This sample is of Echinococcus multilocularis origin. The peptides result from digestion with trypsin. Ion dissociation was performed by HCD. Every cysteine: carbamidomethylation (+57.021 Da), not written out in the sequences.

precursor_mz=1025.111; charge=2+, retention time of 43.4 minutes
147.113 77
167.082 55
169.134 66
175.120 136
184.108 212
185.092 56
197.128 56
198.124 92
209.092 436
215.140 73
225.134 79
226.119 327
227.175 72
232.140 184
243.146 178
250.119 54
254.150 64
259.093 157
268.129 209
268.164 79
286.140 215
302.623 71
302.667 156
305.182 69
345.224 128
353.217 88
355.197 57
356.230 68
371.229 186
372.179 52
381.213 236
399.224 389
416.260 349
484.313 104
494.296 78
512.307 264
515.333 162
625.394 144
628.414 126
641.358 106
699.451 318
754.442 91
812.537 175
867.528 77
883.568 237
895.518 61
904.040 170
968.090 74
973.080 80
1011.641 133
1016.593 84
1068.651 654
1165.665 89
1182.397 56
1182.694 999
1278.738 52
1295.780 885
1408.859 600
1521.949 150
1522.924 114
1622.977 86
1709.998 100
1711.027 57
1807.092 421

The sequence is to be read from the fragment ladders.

The precursor ion (m/z 1025.111, charge 2+) has a neutral mass of 2048.207 Da.

y series, read from the C-terminus, beginning at water plus a proton (19.018):
y1 175.120: +156.102 = R
y2 232.140: +57.020 = G
y3 345.224: +113.084 = L/I
y4 416.260: +71.036 = A
y5 515.333: +99.073 = V
y6 628.414: +113.081 = L/I
y7 699.451: +71.037 = A
y8 812.537: +113.086 = L/I
y9 883.568: +71.031 = A
y10 1011.641: +128.073 = Q
y11 1068.651: +57.010 = G
y12 1182.694: +114.043 = N
y13 1295.780: +113.086 = L/I
y14 1408.859: +113.079 = L/I
y15 1521.949: +113.090 = L/I
y16 1622.977: +101.028 = T
y17 1709.998: +87.021 = S
The whole peptide (MH+) lies 339.22 above the last y ion, matching an unassigned stretch

Start at 1.007 (a proton) and follow the b series from the N-terminus:
b2 243.146: +242.139 = a mass that would fit E + L/I, or K + N
b? 641.358: +398.212 = an unassigned stretch
b? 754.442: +113.084 = L/I
b? 867.528: +113.086 = L/I

From b 243.146, y 1709.998 and the neutral mass: 97.08 = P

Putting the steps together: <242.139>PSTLLLNGQALALVALGR. This is not a full sequence. Read L as L or I.

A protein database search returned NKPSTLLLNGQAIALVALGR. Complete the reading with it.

242.139 Da is NK, whose residues add up to 242.138.
The peptide's calculated mass is 2048.211 Da.

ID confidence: 0.99
Matched peaks: y1 at 175.120, y2 at 232.140, y3 at 345.224, y4 at 416.260, y5 at 515.333, y6 at 628.414, y7 at 699.451, y8 at 812.537, y9 at 883.568, y10 at 1011.641, y11 at 1068.651, y12 at 1182.694, y13 at 1295.780, y14 at 1408.859, y15 at 1521.949, y16 at 1622.977, y17 at 1709.998, y18 at 1807.092, y18++ at 904.040, y19++ at 968.090, b2 at 243.146, b6 at 641.358, b7 at 754.442, b8 at 867.528, y12-NH3 at 1165.665, y13-NH3 at 1278.738, y18-NH3++ at 895.518, b2-H2O at 225.134, b2-NH3 at 226.119, prec-NH3++ at 1016.593, int. PS-H2O at 167.082, int. PS at 185.092, int. TL-H2O at 197.128, int. TL at 215.140, int. LL at 227.175, int. PST-H2O at 268.129, int. PST at 286.140, int. PSTL at 399.224, int. PSTLL at 512.307, int. PSTLLL at 625.394